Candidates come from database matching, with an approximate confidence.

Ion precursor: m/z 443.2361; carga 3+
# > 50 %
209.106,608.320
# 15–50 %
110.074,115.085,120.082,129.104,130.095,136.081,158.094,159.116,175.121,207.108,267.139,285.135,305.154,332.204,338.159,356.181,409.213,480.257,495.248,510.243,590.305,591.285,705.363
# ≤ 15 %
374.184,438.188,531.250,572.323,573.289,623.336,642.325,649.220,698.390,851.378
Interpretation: AHFPGLPQASFR, firm, 99%
PTMs: none
Formula: C62H90N18O15
Calculated mass: 1326.6833 Da
Error: +2.4 ppm
Share of listed intensity explained: 56%
Precursor neutral mass: 1326.686 Da
Order not shown by the fragments: A1-H2, F3-G5, S10-F11
Assignments: 209.106 b2 | 608.320 y5 | 480.257 y4 | 120.082 imm. F | 705.363 y6 | 591.285 y5-17 | 175.121 y1 | 285.135 int. HF | 409.213 y3 | 338.159 b3-18 | 495.248 b10-17^2 | 510.243 b5 | 590.305 y5-18 | 158.094 y1-17 | 623.336 b6

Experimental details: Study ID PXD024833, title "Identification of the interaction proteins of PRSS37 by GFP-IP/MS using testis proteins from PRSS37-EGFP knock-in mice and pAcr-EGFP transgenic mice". The sample was sourced from Mus musculus. Sample details: material: testis; genotype: PRSS37-EGFP knock-in heterozygous; extract: anti-GFP immunoprecipitation. Cleaved with trypsin. The data come from TripleTOF 5600.